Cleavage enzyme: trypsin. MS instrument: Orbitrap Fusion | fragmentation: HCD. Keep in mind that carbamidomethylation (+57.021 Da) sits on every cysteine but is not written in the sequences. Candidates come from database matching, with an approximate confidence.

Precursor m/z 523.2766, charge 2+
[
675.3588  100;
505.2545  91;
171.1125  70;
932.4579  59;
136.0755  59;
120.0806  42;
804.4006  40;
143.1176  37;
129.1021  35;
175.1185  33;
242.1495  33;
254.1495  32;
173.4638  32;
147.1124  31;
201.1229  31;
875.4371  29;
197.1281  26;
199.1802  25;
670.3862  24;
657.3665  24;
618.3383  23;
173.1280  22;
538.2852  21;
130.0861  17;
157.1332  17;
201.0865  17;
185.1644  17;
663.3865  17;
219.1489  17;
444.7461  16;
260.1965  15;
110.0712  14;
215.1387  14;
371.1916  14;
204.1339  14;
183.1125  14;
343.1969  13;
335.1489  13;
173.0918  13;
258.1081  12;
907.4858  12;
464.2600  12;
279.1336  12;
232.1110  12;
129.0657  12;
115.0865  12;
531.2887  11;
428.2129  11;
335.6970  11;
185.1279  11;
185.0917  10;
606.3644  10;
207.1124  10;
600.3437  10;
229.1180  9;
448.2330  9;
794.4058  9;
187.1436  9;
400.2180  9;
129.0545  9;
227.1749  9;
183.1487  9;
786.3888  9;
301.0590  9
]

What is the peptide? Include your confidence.
  LGAEGIGLCR - high, 99%

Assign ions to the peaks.
175.1185 → y1
335.1489 → y2
448.2330 → y3
505.2545 → y4
618.3383 → y5
675.3588 → y6
804.4006 → y7
875.4371 → y8
932.4579 → y9
171.1125 → b2
242.1495 → b3
371.1916 → b4
428.2129 → b5
786.3888 → y7-H2O
143.1176 → a2
343.1969 → a4
400.2180 → a5
129.0657 → int(GA)
173.0918 → int(AE-CO)
201.0865 → int(AE)
258.1081 → int(GAE)